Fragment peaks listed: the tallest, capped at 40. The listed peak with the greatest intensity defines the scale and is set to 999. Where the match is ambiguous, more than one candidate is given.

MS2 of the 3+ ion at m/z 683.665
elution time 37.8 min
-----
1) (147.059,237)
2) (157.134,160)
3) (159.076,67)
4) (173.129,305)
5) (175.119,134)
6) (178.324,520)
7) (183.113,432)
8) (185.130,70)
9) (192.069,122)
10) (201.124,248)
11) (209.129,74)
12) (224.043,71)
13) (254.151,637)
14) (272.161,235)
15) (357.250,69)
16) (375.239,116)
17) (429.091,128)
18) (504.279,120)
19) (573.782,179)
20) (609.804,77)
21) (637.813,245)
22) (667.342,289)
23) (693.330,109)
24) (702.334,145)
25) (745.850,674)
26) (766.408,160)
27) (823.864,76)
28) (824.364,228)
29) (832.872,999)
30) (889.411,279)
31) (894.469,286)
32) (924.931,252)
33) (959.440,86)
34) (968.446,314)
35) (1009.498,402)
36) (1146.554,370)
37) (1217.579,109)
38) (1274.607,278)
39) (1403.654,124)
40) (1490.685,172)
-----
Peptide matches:
#1 LSALC[+71.0371]SEGAHDQVYETVR - almost certain, 99%
Elemental formula: C86H137N25O31S; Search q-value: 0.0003
Peak labels:
-----
1) (147.059,237) (?)
2) (157.134,160) (AL-CO internal)
3) (159.076,67) (SA internal)
4) (173.129,305) (a2)
5) (175.119,134) (y1)
6) (178.324,520) (?)
7) (183.113,432) (b2-H2O)
8) (185.130,70) (AL internal)
9) (192.069,122) (?)
10) (201.124,248) (b2)
11) (209.129,74) (?)
12) (224.043,71) (?)
13) (254.151,637) (b3-H2O)
14) (272.161,235) (b3)
15) (357.250,69) (?)
16) (375.239,116) (y3)
17) (429.091,128) (?)
18) (504.279,120) (y4)
19) (573.782,179) (y9 2+)
20) (609.804,77) (?)
21) (637.813,245) (y11 2+)
22) (667.342,289) (y5)
23) (693.330,109) (y12-H2O 2+)
24) (702.334,145) (y12 2+)
25) (745.850,674) (y13 2+)
26) (766.408,160) (y6)
27) (823.864,76) (y14-H2O 2+)
28) (824.364,228) (y14-NH3 2+)
29) (832.872,999) (y14 2+)
30) (889.411,279) (y15 2+)
31) (894.469,286) (y7)
32) (924.931,252) (y16 2+)
33) (959.440,86) (y17-H2O 2+)
34) (968.446,314) (y17 2+)
35) (1009.498,402) (y8)
36) (1146.554,370) (y9)
37) (1217.579,109) (?)
38) (1274.607,278) (y11)
39) (1403.654,124) (y12)
40) (1490.685,172) (y13)
-----

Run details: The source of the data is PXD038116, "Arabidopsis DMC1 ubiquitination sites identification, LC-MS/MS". The sample: organism: Arabidopsis thaliana; material: recombinant DMC1 protein purified from Escherichia coli; treatment: in vitro ubiquitination assay. Enzymatic digestion was performed using trypsin. The mass spectrometer used for acquisition was Orbitrap Fusion Lumos.